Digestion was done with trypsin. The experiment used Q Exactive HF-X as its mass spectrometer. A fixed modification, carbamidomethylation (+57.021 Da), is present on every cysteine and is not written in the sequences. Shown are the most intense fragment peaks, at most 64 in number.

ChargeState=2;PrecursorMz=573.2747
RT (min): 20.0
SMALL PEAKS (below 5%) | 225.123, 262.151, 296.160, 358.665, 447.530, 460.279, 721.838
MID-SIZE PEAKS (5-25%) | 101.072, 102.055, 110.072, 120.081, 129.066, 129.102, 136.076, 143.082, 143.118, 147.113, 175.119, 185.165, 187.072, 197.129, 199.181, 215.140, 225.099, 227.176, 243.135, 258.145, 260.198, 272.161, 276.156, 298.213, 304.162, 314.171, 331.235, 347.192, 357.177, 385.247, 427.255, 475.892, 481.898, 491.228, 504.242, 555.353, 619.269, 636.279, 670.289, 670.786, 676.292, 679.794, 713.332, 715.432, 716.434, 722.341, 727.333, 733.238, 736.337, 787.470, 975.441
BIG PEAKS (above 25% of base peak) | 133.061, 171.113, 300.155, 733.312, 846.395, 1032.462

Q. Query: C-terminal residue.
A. R = arginine.

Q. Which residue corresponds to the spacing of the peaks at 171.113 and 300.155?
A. For a gap of 129.042, the match is glutamate (E), with residue mass 129.043.

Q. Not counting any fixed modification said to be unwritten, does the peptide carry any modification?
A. No modification to report.

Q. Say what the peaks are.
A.
175.12 → y(1) +R
304.16 → y(2) +E
504.24 → y(4) +AE
619.27 → y(5) +D
676.29 → y(6) +G
733.31 → y(7) +G
846.40 → y(8) +I
975.44 → y(9) +E
1032.46 → y(10) +G
171.11 → b(2) +IG
300.16 → b(3) +E
143.12 → a(2)
272.16 → a(3)
187.07 → int GE
215.14 → int EI-CO
225.12 → int EI-H2O
243.14 → int EI
357.18 → int GEIG
102.06 → E immonium

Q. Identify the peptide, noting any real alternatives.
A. IGEIGGDAEER
P(correct): 99%

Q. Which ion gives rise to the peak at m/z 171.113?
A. What appears at m/z 171.113 is b(2), namely the first 2 residues (IG), charge 1+.

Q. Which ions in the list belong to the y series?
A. y1, y2, y4, y5, y6, y7, y8, y9 and y10.

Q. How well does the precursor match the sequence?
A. That is an error of -1.0 ppm, since the calculated m/z is 573.2753.